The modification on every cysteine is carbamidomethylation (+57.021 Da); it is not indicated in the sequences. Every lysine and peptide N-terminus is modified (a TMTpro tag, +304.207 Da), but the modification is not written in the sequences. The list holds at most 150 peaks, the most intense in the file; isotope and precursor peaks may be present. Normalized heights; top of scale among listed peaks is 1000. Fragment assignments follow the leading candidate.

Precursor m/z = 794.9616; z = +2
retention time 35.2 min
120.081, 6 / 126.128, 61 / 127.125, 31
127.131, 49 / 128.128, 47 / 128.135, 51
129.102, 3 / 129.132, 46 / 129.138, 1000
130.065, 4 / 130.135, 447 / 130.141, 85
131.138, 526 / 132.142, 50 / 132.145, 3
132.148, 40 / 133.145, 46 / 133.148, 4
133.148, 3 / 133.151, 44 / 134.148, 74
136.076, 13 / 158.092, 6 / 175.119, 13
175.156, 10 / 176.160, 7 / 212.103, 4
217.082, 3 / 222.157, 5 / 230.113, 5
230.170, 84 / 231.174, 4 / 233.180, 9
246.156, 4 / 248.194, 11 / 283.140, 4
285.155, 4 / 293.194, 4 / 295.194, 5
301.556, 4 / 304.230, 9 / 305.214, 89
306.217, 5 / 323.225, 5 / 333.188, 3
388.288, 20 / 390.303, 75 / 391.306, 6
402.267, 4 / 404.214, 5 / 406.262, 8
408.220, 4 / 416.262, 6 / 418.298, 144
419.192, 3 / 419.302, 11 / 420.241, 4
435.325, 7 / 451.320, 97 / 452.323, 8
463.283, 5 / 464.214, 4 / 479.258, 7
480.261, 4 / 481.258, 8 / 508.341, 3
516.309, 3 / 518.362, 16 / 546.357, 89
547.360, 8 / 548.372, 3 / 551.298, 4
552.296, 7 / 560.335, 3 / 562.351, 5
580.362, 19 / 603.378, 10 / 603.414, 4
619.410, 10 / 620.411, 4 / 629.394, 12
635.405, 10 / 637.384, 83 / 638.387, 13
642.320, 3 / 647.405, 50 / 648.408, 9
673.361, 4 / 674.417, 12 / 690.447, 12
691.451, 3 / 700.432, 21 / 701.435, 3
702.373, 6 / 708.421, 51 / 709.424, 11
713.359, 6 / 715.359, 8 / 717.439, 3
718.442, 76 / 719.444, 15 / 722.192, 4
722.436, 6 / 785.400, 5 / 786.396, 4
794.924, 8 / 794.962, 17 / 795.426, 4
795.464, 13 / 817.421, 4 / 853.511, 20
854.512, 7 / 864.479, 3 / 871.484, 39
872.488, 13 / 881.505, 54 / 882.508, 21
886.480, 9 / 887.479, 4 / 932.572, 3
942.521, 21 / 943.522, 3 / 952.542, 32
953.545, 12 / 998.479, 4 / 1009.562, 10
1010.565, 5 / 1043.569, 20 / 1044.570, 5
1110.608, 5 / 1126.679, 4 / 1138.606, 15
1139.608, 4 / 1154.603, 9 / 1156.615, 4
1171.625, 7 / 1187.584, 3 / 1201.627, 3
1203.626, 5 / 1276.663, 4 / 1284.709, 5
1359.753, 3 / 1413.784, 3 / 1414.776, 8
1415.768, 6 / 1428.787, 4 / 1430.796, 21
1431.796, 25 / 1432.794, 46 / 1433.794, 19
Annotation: 451.320 = y1 +K | 580.362 = y2 +E | 637.384 = y3 +G | 708.421 = y4 +A | 871.484 = y5 +Y | 942.521 = y6 +A | 1043.569 = y7 +T | 1171.625 = y8 +Q | 418.298 = b1 +L | 546.357 = b2 +Q | 647.405 = b3 +T | 718.442 = b4 +A | 881.505 = b5 +Y | 952.542 = b6 +A | 1009.562 = b7 +G | 1138.606 = b8 +E | 562.351 = y2-18 | 1154.603 = y8-17 | 629.394 = b3-18 | 700.432 = b4-18 | 864.479 = b5-17 | 390.303 = a1 | 518.362 = a2 | 619.410 = a3 | 690.447 = a4 | 853.511 = a5 | 1110.608 = a8 | 794.962 = precursor(2+) | 212.103 = QT-18 internal | 230.113 = QT internal | 464.214 = QTAY internal | 136.076 = Imm-Y | 305.214 = cleaved tag | 126.128 = reporter | 127.125 = reporter | 127.131 = reporter | 128.128 = reporter | 128.135 = reporter | 129.132 = reporter | 129.138 = reporter | 130.135 = reporter | 130.141 = reporter | 131.138 = reporter | 132.142 = reporter | 132.145 = reporter | 132.148 = reporter | 133.145 = reporter | 133.148 = reporter | 133.148 = reporter | 133.151 = reporter | 134.148 = reporter | 306.217 = cleaved tag isotope | 391.306 = a1 isotope | 419.302 = b1 isotope | 452.323 = y1 isotope | 547.360 = b2 isotope | 620.411 = a3 isotope | 638.387 = y3 isotope | 648.408 = b3 isotope | 691.451 = a4 isotope | 701.435 = b4-18 isotope | 709.424 = y4 isotope | 719.444 = b4 isotope | 795.464 = precursor(2+) isotope | 854.512 = a5 isotope | 872.488 = y5 isotope | 882.508 = b5 isotope | 943.522 = y6 isotope | 953.545 = b6 isotope | 1010.565 = b7 isotope | 1044.570 = y7 isotope | 1139.608 = b8 isotope
Leading candidate: LQTAYAGEK (confidence 99%)
Modified residues: only the fixed ones
Calculated mass: 1587.9118 Da
Backbone bonds with an ion: 8 of 8
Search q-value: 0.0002
Neutral mass: 1587.909 Da

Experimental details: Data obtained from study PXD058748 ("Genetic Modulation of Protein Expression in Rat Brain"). The sample was taken from Rattus norvegicus. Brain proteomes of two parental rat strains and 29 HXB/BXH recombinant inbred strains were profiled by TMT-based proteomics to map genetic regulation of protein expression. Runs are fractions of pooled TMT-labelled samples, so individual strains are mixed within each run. Whole brain lysed in urea, Lys-C and trypsin digestion, 11-plex or 16-plex TMT labelling, offline basic reversed-phase fractionation, acidic LC-MS/MS on Orbitrap Fusion. Sample details: material: whole brain. The digest was prepared with trypsin. Fragmentation by HCD; spectra measured on Orbitrap Fusion.